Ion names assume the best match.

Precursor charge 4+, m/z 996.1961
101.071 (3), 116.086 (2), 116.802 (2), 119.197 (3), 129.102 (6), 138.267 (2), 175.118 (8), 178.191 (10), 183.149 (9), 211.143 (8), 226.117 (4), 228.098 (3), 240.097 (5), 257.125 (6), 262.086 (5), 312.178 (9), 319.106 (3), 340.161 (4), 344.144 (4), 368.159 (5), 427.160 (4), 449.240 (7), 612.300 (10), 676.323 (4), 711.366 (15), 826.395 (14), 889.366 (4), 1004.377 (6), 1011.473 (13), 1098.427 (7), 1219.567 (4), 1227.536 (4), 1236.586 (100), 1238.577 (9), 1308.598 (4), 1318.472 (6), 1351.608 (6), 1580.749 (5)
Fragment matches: y10 1236.586, y5 711.366, y6 826.395, y8 1011.473, y4 612.300, internal PL-CO 183.149, y2 312.178, internal PL 211.143, y1 175.118, y3 449.240, b9 1098.427, internal QQ 257.125, y11 1351.608, internal NM[Oxidation] 262.086, y10-NH3 1219.567, internal QP 226.117, internal PQN 340.161, internal DID 344.144, immonium Q 101.071
Best hit: GSMYM[Oxidation]QQQQPLLSTQDFNM[Oxidation]AADIDPQNADVYHHR (possible); GSM[Oxidation]YMQQQQPLLSTQDFNM[Oxidation]AADIDPQNADVYHHR (unlikely); GSM[Oxidation]YM[Oxidation]QQQQPLLSTQDFNMAADIDPQNADVYHHR (unlikely)
Localization is not certain.
Neutral mass: 3980.755 Da

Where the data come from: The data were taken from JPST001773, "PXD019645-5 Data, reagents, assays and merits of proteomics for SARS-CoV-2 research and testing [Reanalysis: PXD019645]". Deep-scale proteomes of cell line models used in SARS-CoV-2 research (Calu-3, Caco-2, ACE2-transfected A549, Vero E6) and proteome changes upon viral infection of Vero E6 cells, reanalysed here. Digestion enzyme: trypsin. For these measurements the instrument was Orbitrap Fusion Lumos.